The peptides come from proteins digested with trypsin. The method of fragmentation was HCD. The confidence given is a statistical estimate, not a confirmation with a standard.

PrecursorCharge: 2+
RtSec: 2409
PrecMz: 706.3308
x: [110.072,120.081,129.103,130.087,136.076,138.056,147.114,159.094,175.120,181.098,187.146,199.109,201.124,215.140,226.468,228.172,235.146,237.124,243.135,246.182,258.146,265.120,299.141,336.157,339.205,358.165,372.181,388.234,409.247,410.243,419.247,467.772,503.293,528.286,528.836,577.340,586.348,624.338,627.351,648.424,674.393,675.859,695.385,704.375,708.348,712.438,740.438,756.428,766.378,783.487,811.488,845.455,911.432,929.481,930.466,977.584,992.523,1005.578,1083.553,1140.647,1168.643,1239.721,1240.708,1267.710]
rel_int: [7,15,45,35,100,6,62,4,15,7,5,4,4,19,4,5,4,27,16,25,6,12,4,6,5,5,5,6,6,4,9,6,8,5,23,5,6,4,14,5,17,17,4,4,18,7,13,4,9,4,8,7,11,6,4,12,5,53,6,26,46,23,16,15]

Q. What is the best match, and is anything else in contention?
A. TYAM[+15.9949]SFASNYLK, near certain

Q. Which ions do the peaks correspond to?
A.
120.081,Imm-F
129.103,y1-H2O
130.087,y1-NH3
136.076,Imm-Y
147.114,y1
237.124,a2
265.120,b2
336.157,b3
624.338,y5
929.481,y8
1083.553,y10-CH4SO